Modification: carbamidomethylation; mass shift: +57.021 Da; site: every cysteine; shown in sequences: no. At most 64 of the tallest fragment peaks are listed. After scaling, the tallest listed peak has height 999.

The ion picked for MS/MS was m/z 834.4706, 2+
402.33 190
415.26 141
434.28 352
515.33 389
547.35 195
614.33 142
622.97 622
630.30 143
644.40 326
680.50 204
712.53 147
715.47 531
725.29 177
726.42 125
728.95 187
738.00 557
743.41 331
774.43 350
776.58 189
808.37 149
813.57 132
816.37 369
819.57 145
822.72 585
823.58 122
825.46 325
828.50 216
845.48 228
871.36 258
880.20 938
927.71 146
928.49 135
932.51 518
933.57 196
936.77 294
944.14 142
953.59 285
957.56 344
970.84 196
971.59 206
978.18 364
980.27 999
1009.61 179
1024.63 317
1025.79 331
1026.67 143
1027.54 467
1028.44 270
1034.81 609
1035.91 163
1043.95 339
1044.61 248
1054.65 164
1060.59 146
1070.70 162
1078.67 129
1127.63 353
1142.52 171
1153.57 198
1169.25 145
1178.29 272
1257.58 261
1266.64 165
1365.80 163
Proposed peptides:
1. IAQDLGLELAELVQR (firm)
Elemental formula: C73H126N20O24; Mass error: +0.8 ppm; Matched intensity: 22%; Backbone bonds with an ion: 9 of 14; Neutral mass: 1666.927 Da
Peak identities: 402.33 -> y3; 515.33 -> y4; 644.40 -> y5; 715.47 -> y6; 825.46 -> prec-H2O 2+; 828.50 -> y7; 953.59 -> b9; 957.56 -> y8; 1024.63 -> b10; 1070.70 -> y9; 1127.63 -> y10; 1153.57 -> b11; 1266.64 -> b12; 1365.80 -> b13

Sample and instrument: organism=Homo sapiens. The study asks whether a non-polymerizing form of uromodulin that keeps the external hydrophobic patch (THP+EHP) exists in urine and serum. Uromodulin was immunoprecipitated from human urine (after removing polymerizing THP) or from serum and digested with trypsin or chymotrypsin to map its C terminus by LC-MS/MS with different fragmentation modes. Recorded for this sample: method: Orbitrap Fusion Lumos, trypsin digest, CID. Proteins were cut into peptides with trypsin. The data were collected using CID fragmentation. Fragment tolerance: 0.5 m/z.